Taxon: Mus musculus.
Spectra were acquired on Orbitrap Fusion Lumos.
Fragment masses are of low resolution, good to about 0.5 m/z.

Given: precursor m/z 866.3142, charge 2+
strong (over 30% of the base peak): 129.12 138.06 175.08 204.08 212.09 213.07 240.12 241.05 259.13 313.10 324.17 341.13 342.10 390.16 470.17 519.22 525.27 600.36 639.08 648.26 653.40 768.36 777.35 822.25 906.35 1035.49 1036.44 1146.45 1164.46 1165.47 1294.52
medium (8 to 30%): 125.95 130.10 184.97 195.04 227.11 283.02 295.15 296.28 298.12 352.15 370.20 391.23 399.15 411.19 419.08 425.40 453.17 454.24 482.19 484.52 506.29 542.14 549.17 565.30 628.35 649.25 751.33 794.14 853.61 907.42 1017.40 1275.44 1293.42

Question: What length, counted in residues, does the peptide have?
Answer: Residue count: 14.

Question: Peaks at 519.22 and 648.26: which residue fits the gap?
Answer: Spacing 129.04 -> glutamate (E), residue mass 129.04.

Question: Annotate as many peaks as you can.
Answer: 175.08 -> y_1, 390.16 -> y_3, 519.22 -> y_4, 648.26 -> y_5, 777.35 -> y_6, 906.35 -> y_7, 1035.49 -> y_8, 1164.46 -> y_9, 1293.42 -> y_10, 129.12 -> b_2, 1017.40 -> y_8-H2O, 1275.44 -> y_10-H2O, 212.09 -> b_3-H3PO4, 341.13 -> b_4-H3PO4, 470.17 -> b_5-H3PO4, 411.19 -> a_4, 907.42 -> y_7 isotope, 1165.47 -> y_9 isotope

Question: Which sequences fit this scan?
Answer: AGT(ph)EEEEEEEEQSR (confidence 99%)

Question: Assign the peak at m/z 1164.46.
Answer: m/z 1164.46 is assigned as y_9, that is, the last 9 residues (EEEEEEQSR), charge 1+.

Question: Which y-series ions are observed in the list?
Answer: y1, y3, y4, y5, y6, y7, y8, y9 and y10.

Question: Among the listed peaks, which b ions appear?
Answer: b2.